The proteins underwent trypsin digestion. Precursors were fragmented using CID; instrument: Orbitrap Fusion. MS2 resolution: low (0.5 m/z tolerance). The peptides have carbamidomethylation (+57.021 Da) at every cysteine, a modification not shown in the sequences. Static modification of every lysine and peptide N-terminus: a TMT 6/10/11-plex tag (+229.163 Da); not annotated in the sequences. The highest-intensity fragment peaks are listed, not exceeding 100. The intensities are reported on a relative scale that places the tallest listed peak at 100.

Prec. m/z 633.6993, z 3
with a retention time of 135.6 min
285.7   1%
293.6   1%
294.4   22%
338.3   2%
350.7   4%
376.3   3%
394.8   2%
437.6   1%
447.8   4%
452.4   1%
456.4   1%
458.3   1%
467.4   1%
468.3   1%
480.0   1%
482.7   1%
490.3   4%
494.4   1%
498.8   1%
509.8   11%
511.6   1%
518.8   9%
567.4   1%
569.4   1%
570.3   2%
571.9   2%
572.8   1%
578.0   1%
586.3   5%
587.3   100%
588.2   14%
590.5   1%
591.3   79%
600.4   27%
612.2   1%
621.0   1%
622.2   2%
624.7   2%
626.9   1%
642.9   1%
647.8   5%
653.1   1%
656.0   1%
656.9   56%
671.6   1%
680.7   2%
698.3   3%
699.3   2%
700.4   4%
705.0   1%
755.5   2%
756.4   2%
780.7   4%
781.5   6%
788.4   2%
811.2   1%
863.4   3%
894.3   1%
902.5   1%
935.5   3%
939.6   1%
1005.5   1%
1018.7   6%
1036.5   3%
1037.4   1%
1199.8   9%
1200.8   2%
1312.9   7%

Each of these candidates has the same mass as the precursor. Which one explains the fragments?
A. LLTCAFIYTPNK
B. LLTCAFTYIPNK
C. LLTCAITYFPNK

B = LLTCAFTYIPNK.

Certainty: firm, 99%
Marked peaks: 294.4 is y(3)++; 350.7 is y(4)++; 376.3 is y(1); 490.3 is y(2); 509.8 is b(7)-H2O++; 518.8 is b(7)++; 587.3 is y(3); 588.2 is y(3) iso1; 591.3 is b(8)-H2O++; 600.4 is b(8)++; 647.8 is b(9)-H2O++; 656.9 is b(9)++; 700.4 is y(4); 863.4 is y(5); 935.5 is b(6); 1018.7 is b(7)-H2O; 1036.5 is b(7); 1037.4 is b(7) iso1; 1199.8 is b(8); 1200.8 is b(8) iso1; 1312.9 is b(9)